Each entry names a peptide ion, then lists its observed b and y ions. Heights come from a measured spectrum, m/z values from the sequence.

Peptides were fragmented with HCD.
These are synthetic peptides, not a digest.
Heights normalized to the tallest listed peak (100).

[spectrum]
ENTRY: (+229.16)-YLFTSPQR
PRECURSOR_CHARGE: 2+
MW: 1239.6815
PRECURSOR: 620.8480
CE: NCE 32
M/Z | int | assignment
:-: | :-: | :-:
175.119 | 100 | y1
393.234 | 77 | b1
400.230 | 24 | y3
487.262 | 16 | y4
506.318 | 58 | b2
588.310 | 24 | y5
653.386 | 36 | b3
735.378 | 40 | y6
754.434 | 46 | b4
841.466 | 84 | b5
848.462 | 56 | y7
1066.577 | 24 | b7

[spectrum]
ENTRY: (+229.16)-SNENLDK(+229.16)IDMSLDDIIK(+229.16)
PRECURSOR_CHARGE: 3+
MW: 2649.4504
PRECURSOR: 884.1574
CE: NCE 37
M/Z | int | assignment
:-: | :-: | :-:
317.202 | 10 | b1
376.276 | 63 | y1
431.245 | 7 | b2
489.360 | 31 | y2
560.288 | 13 | b3
602.444 | 41 | y3
630.353 | 25 | b7^2
674.331 | 13 | b4
686.895 | 14 | b8^2
717.471 | 30 | y4
744.409 | 100 | b9^2
787.415 | 9 | b5
809.929 | 13 | b10^2
832.498 | 16 | y5
853.445 | 15 | b11^2
875.015 | 32 | y11^2
902.442 | 47 | b6
909.987 | 5 | b12^2
932.529 | 4 | y12^2
945.582 | 7 | y6
967.501 | 21 | b13^2
989.071 | 4 | y13^2
1025.014 | 52 | b14^2
1032.614 | 13 | y7
1046.092 | 4 | y14^2
1081.556 | 12 | b15^2
1110.614 | 2 | y15^2
1138.098 | 7 | b16^2
1163.654 | 24 | y8
1167.635 | 2 | y16^2
1259.700 | 2 | b7
1278.681 | 11 | y9
1372.784 | 1 | b8
1391.765 | 5 | y10
1487.811 | 3 | b9

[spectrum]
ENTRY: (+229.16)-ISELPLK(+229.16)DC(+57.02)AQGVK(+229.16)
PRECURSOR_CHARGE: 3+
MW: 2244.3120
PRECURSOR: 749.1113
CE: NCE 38
M/Z | int | assignment
:-: | :-: | :-:
343.254 | 79 | b1
376.276 | 94 | y1
430.286 | 30 | b2
475.344 | 15 | y2
532.366 | 52 | y3
559.329 | 100 | b3
620.407 | 15 | b7^2
660.424 | 18 | y4
672.413 | 59 | b4
677.921 | 47 | b8^2
682.392 | 12 | y8^2
731.461 | 16 | y5
738.934 | 4 | y9^2
757.936 | 13 | b9^2
769.466 | 6 | b5
787.460 | 58 | y10^2
793.455 | 8 | b10^2
844.003 | 20 | y11^2
857.484 | 13 | b11^2
882.550 | 6 | b6
885.995 | 12 | b12^2
891.492 | 30 | y6
908.524 | 5 | y12^2
935.529 | 6 | b13^2
952.040 | 24 | y13^2
1006.519 | 16 | y7
1354.835 | 2 | b8
1363.777 | 2 | y8
1573.914 | 2 | y10

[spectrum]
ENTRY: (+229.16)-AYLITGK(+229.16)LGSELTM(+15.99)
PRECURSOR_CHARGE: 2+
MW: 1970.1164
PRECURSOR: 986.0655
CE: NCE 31
M/Z | int | assignment
:-: | :-: | :-:
166.053 | 15 | y1
267.101 | 28 | y2
301.207 | 59 | b1
380.185 | 6 | y3
464.271 | 59 | b2
577.355 | 85 | b3
603.387 | 28 | b7^2
659.929 | 36 | b8^2
688.439 | 21 | b9^2
690.439 | 66 | b4
731.955 | 24 | b10^2
791.486 | 32 | b5
796.477 | 100 | b11^2
853.019 | 95 | b12^2
903.542 | 71 | b13^2
1180.645 | 9 | y9
1281.692 | 11 | y10
1394.776 | 4 | y11

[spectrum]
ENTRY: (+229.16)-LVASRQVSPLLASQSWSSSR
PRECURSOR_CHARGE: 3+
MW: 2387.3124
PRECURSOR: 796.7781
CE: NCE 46
M/Z | int | assignment
:-: | :-: | :-:
175.119 | 75 | y1
262.151 | 17 | y2
343.254 | 100 | b1
349.183 | 18 | y3
378.750 | 36 | b5^2
419.196 | 15 | y7^2
436.215 | 26 | y4
442.323 | 86 | b2
442.779 | 15 | b6^2
492.314 | 11 | b7^2
513.360 | 72 | b3
535.830 | 28 | b8^2
584.356 | 18 | b9^2
600.392 | 42 | b4
622.294 | 16 | y5
640.898 | 70 | b10^2
697.440 | 27 | b11^2
709.326 | 20 | y6
732.959 | 17 | b12^2
756.493 | 20 | b5
776.475 | 11 | b13^2
837.385 | 5 | y7
924.417 | 17 | y8
995.454 | 26 | y9
1108.538 | 17 | y10
1280.789 | 7 | b10
1318.675 | 9 | y12
1405.707 | 9 | y13

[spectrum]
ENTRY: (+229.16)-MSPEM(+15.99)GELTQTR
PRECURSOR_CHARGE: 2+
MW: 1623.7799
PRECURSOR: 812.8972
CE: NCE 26
M/Z | int | assignment
:-: | :-: | :-:
175.119 | 23 | y1
276.167 | 5 | y2
361.211 | 51 | b1
404.225 | 4 | y3
448.243 | 62 | b2
505.273 | 5 | y4
589.280 | 6 | y10^2
618.357 | 25 | y5
632.796 | 10 | y11^2
674.338 | 26 | b4
804.421 | 100 | y7
821.373 | 6 | b5
951.456 | 17 | y8
1007.438 | 25 | b7
1120.522 | 13 | b8
1177.552 | 43 | y10
1264.584 | 38 | y11
1349.628 | 7 | b10
1450.676 | 11 | b11

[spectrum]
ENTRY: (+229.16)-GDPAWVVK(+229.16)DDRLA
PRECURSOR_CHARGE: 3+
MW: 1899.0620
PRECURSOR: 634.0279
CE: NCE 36
M/Z | int | assignment
:-: | :-: | :-:
203.139 | 3 | y2
359.240 | 42 | y3
402.219 | 6 | b2
474.267 | 100 | y4
523.314 | 3 | y7^2
570.308 | 13 | b4
572.848 | 6 | y8^2
589.294 | 3 | y5
656.395 | 6 | b8^2
665.888 | 3 | y9^2
713.908 | 45 | b9^2
749.933 | 6 | y11^2
756.388 | 16 | b5
771.422 | 16 | b10^2
855.456 | 6 | b6
946.552 | 3 | y6
1045.620 | 6 | y7
1144.689 | 3 | y8

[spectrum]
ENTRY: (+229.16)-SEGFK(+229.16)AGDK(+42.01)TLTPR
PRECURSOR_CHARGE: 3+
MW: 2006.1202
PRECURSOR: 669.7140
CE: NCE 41
M/Z | int | assignment
:-: | :-: | :-:
175.119 | 57 | y1
272.172 | 49 | y2
317.202 | 28 | b1
373.219 | 12 | y3
446.245 | 34 | b2
486.303 | 11 | y4
503.266 | 24 | b3
504.300 | 17 | b5^2
539.818 | 10 | b6^2
568.329 | 13 | b7^2
587.351 | 9 | y5
625.843 | 100 | b8^2
650.335 | 20 | b4
710.895 | 40 | b9^2
757.457 | 79 | y6
761.419 | 28 | b10^2
781.449 | 9 | y12^2
845.970 | 6 | y13^2
929.505 | 14 | y8
1000.542 | 16 | y9

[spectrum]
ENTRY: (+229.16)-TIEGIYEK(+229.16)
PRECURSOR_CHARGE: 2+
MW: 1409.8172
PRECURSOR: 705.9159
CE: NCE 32
M/Z | int | assignment
:-: | :-: | :-:
331.218 | 100 | b1
376.276 | 90 | y1
444.302 | 58 | b2
505.318 | 43 | y2
573.345 | 94 | b3
630.366 | 62 | b4
668.382 | 90 | y3
743.450 | 73 | b5
781.466 | 18 | y4
838.487 | 94 | y5
906.513 | 39 | b6
967.530 | 65 | y6
1035.556 | 42 | b7
1080.614 | 50 | y7

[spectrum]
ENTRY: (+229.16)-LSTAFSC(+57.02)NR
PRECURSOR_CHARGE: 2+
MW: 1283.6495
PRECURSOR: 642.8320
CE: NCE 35
M/Z | int | assignment
:-: | :-: | :-:
175.119 | 100 | y1
289.162 | 21 | y2
343.254 | 100 | b1
430.286 | 39 | b2
449.193 | 9 | y3
531.334 | 37 | b3
536.225 | 18 | y4
602.371 | 89 | b4
683.293 | 16 | y5
749.440 | 47 | b5
754.330 | 18 | y6
836.472 | 24 | b6
855.378 | 19 | y7
942.410 | 64 | y8
996.502 | 7 | b7
1110.545 | 16 | b8

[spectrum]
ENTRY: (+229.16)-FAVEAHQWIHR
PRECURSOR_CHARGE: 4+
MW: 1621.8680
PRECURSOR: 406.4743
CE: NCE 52
M/Z | int | assignment
:-: | :-: | :-:
156.593 | 1 | y2^2
175.119 | 52 | y1
312.178 | 19 | y2
377.239 | 100 | b1
425.262 | 7 | y3
448.276 | 45 | b2
547.344 | 7 | b3
611.341 | 6 | y4
676.387 | 7 | b4
739.400 | 3 | y5
747.424 | 2 | b5